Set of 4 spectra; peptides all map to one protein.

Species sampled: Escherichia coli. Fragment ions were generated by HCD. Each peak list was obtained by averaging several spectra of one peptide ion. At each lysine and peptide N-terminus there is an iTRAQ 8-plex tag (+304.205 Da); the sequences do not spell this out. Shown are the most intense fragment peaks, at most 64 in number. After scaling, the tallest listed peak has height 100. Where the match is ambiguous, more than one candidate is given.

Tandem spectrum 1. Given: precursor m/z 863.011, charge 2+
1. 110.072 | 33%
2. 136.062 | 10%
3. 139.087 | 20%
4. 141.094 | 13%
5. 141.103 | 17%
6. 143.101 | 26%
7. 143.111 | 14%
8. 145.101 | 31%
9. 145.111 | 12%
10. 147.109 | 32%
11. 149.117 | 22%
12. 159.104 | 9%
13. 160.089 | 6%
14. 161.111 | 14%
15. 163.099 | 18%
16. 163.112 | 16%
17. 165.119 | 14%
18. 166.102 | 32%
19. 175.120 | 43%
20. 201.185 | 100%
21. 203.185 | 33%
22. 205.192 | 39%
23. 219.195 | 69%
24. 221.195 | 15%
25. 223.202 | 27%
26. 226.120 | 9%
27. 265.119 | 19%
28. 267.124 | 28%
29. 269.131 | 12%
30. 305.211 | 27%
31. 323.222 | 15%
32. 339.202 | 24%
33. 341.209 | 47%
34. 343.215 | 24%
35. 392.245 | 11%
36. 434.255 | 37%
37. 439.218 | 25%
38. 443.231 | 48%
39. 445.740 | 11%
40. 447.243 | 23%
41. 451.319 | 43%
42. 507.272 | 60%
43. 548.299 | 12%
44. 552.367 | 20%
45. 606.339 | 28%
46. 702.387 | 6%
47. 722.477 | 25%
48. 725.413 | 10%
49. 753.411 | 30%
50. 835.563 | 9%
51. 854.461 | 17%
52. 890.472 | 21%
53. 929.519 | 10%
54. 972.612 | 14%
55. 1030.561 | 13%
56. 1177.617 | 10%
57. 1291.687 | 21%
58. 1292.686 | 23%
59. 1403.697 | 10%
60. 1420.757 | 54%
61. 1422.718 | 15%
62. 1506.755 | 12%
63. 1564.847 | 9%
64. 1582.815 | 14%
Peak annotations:
451.319  y(1)+ +K
552.367  y(2)+ +T
722.477  y(4)+ +GL
835.563  y(5)+ +L
972.612  y(6)+ +H
392.245  b(1)+ +S
507.272  b(2)+ +D
606.339  b(3)+ +V
753.411  b(4)+ +F
890.472  b(5)+ +H
445.740  b(5)++
725.413  a(4)+
110.072  H immonium
305.211  tag ion
Top hit: SDVFHLGLTK 0.99

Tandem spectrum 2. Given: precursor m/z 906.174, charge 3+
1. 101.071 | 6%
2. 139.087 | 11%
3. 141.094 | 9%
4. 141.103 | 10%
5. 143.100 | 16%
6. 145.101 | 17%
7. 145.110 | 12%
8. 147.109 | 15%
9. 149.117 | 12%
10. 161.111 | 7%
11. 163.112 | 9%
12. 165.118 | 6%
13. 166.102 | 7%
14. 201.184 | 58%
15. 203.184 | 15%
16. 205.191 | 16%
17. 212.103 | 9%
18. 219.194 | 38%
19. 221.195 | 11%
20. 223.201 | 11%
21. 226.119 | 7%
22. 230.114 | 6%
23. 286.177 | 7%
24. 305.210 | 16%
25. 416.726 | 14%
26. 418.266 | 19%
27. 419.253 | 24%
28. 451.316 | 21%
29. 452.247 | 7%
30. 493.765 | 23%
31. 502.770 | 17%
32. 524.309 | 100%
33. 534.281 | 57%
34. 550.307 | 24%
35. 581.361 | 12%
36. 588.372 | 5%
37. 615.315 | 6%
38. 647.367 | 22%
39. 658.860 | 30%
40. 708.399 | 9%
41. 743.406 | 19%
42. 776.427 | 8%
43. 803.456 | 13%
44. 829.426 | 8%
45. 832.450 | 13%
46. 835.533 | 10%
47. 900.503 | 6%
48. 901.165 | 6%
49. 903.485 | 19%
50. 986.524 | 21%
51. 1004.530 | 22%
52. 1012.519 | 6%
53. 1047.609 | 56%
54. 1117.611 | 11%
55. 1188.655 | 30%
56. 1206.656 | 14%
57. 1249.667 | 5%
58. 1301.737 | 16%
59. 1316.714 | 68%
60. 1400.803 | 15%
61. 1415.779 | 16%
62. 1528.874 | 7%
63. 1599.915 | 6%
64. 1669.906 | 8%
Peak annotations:
451.316  y(1)+ +K
835.533  y(4)+ +RVE
418.266  y(4)++
1047.609  y(6)+ +PD
524.309  y(6)++
1316.714  y(9)+ +PGD
658.860  y(9)++
1415.779  y(10)+ +V
708.399  y(10)++
1528.874  y(11)+ +I
1599.915  y(12)+ +A
419.253  b(1)+ +N
534.281  b(2)+ +D
647.367  b(3)+ +L
832.450  b(5)+ +QG
903.485  b(6)+ +A
1004.530  b(7)+ +T
1117.611  b(8)+ +L
1188.655  b(9)+ +A
1301.737  b(10)+ +I
1400.803  b(11)+ +V
1669.906  b(14)+ +PGD
986.524  b(7)-H2O+
900.503  precursor-NH3+++
212.103  int. GAT-H2O
230.114  int. GAT
286.177  int. ATL
101.071  Q immonium
305.210  tag ion
Top hit: NDLQGATLAIVPGDPDRVEK 0.99

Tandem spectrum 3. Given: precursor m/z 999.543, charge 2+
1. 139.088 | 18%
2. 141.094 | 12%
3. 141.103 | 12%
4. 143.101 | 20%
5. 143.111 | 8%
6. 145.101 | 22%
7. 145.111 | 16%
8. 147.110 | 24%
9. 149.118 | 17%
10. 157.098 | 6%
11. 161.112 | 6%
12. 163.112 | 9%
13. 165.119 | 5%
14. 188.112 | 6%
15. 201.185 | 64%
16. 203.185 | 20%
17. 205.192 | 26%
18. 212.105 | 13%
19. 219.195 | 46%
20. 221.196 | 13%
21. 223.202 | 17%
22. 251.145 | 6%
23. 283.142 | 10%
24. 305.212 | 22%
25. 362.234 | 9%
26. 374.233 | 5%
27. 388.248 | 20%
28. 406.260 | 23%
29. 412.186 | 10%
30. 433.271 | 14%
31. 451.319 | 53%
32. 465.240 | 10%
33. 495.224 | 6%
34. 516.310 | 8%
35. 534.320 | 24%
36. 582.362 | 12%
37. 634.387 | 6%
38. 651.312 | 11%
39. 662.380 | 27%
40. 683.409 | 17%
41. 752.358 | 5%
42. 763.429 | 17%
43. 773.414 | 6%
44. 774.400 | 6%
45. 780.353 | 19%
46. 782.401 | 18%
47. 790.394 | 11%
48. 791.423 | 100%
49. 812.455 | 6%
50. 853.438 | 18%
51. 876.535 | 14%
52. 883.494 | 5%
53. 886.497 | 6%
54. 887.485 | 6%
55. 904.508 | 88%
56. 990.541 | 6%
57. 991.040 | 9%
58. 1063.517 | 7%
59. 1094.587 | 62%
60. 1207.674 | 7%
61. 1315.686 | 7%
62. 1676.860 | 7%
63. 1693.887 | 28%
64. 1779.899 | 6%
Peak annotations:
451.319  y(1)+ +K
582.362  y(2)+ +M
683.409  y(3)+ +T
812.455  y(4)+ +E
883.494  y(5)+ +A
1094.587  y(7)+ +PN
1207.674  y(8)+ +I
406.260  b(1)+ +T
534.320  b(2)+ +Q
662.380  b(3)+ +Q
791.423  b(4)+ +E
904.508  b(5)+ +I
1315.686  b(9)+
516.310  b(2)-H2O+
773.414  b(4)-H2O+
774.400  b(4)-NH3+
886.497  b(5)-H2O+
887.485  b(5)-NH3+
634.387  a(3)+
763.429  a(4)+
990.541  precursor-H2O++
991.040  precursor-NH3++
212.105  int. PN
283.142  int. PNA
412.186  int. PNAE
305.212  tag ion
Top hit: TQQEIPNAETMK 0.99

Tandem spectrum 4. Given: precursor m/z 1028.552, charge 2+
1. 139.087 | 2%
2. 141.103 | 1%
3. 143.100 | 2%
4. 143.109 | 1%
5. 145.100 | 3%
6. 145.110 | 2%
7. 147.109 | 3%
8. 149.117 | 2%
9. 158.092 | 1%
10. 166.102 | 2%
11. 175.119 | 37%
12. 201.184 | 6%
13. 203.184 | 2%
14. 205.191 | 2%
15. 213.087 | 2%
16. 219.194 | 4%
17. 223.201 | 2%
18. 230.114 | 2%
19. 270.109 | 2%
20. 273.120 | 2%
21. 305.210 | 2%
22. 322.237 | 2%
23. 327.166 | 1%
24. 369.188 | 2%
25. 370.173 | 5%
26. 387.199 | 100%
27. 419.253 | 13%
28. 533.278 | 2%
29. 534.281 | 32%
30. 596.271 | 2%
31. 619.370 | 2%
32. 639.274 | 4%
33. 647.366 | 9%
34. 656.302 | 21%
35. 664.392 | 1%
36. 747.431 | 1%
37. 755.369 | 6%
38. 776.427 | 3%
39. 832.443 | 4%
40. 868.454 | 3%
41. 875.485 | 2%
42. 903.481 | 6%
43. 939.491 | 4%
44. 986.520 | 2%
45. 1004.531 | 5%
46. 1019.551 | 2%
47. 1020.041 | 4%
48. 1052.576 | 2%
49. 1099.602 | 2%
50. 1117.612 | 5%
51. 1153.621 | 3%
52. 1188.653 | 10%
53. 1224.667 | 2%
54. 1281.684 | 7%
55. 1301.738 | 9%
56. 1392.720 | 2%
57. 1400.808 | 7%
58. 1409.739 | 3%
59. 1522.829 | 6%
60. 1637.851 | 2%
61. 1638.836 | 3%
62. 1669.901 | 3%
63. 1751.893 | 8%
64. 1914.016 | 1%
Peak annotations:
175.119  y(1)+ +R
387.199  y(3)+ +PD
656.302  y(6)+ +PGD
755.369  y(7)+ +V
868.454  y(8)+ +I
939.491  y(9)+ +A
1052.576  y(10)+ +L
1153.621  y(11)+ +T
1224.667  y(12)+ +A
1281.684  y(13)+ +G
1409.739  y(14)+ +Q
1522.829  y(15)+ +L
1637.851  y(16)+ +D
419.253  b(1)+ +N
534.281  b(2)+ +D
647.366  b(3)+ +L
832.443  b(5)+ +QG
903.481  b(6)+ +A
1004.531  b(7)+ +T
1117.612  b(8)+ +L
1188.653  b(9)+ +A
1301.738  b(10)+ +I
1400.808  b(11)+ +V
1669.901  b(14)+ +PGD
158.092  y(1)-NH3+
273.120  y(2)-NH3+
369.188  y(3)-H2O+
370.173  y(3)-NH3+
639.274  y(6)-NH3+
1392.720  y(14)-NH3+
986.520  b(7)-H2O+
1099.602  b(8)-H2O+
619.370  a(3)+
875.485  a(6)+
1019.551  precursor-H2O++
1020.041  precursor-NH3++
213.087  int. DP
230.114  int. GAT
270.109  int. PGD
305.210  tag ion
1638.836  y(16)+ isotope
Top hit: NDLQGATLAIVPGDPDR 0.99

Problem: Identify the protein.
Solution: Uridine phosphorylase (udp, P12758).

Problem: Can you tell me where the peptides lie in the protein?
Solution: SDVFHLGLTK (4-13), NDLQGATLAIVPGDPDR (14-30), NDLQGATLAIVPGDPDRVEK (14-33), TQQEIPNAETMK (224-235).

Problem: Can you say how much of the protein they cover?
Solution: They cover 42 of 253 residues (17%).